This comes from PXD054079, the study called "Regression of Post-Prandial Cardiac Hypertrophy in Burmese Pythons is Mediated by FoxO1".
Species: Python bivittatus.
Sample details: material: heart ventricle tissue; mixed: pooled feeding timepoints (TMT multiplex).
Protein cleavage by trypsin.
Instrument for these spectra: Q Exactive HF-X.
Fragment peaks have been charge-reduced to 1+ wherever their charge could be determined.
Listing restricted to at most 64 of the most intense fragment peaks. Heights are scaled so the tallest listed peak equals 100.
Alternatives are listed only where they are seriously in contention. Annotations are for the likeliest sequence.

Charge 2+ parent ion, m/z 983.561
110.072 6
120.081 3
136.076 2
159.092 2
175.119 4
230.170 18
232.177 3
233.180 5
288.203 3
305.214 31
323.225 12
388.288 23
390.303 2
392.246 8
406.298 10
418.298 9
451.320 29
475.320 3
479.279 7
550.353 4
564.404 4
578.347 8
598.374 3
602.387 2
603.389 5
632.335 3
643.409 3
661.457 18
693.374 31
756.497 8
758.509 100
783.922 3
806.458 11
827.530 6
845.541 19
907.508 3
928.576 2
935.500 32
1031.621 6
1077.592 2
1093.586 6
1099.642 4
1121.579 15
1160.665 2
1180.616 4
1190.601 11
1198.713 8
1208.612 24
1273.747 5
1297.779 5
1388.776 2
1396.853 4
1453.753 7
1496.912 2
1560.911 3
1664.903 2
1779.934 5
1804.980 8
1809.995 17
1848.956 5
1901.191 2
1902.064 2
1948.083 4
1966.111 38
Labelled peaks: 159.092 (imm W), 305.214 (tag ion), 392.246 (b(1)), 451.320 (y(1)), 479.279 (b(2)), 550.353 (a(3)), 564.404 (y(2)), 578.347 (b(3)), 661.457 (y(3)), 693.374 (b(4)), 758.509 (y(4)), 806.458 (b(5)), 827.530 (y(5)-H2O), 845.541 (y(5)), 907.508 (a(6)), 935.500 (b(6)), 1031.621 (y(6)), 1093.586 (a(7)), 1121.579 (b(7)), 1160.665 (y(7)), 1180.616 (a(8)), 1190.601 (b(8)-H2O), 1208.612 (b(8)), 1273.747 (y(8)), 1388.776 (y(9)), 1966.111 (precursor)
Peptide call: (+304.21)-SSVDLEWSPPLK(+304.21)
Estimated confidence: 99%
Other candidates: none
Formula: C78[13C]14H146N16[15N]4O26
Monoisotopic mass: 1965.1068 Da
Intensity explained: 66%
Backbone bonds with an ion: 11 of 11
Precursor neutral mass: 1965.107 Da